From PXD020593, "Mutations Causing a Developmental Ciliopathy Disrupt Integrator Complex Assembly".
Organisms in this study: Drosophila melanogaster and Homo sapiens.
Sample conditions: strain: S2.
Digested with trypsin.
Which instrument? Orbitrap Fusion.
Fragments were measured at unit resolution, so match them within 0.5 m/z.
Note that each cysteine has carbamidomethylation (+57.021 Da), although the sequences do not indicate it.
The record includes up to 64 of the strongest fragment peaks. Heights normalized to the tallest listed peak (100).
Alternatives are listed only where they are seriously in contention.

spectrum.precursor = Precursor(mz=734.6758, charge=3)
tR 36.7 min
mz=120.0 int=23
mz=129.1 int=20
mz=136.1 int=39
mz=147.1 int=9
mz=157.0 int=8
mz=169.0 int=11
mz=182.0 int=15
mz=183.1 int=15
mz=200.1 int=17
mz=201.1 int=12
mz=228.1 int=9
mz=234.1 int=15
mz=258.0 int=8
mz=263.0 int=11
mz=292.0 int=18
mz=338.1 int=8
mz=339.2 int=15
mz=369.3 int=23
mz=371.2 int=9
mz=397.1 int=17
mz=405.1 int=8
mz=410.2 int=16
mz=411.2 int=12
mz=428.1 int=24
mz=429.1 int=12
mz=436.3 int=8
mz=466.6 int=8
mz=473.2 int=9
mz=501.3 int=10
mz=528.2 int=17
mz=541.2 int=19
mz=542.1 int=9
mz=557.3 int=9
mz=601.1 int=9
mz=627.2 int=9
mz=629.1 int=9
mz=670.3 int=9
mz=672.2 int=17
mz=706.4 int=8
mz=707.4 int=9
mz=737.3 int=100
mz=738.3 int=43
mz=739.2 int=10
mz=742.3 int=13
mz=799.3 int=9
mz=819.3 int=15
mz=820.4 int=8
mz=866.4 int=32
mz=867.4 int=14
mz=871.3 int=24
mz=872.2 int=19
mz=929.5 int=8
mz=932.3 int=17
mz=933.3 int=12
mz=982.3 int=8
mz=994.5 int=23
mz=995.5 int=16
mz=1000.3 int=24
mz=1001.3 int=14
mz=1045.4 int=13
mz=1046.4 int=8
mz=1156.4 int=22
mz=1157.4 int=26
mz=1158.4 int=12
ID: NLDCIMSIVGVEEDVMYSK (99%)
Theoretical neutral mass: 2201.0054 Da; Precursor mass error: +0.1 ppm; Intensity explained: 25%; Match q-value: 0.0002; Precursor neutral mass: 2201.006 Da; Residues the ladder does not order: N1-L2, D3-V9, G10-V11
Identified fragments:
y1: 147.1
y2: 234.1
y3: 397.1
y4: 528.2
y5: 627.2
y6: 742.3
y7: 871.3
y7++: 436.3
y8: 1000.3
y10: 1156.4
b2: 228.1
y8-H2O: 982.3
b8-H2O: 929.5
a2: 200.1
Imm-Y: 136.1
y8 13C: 1001.3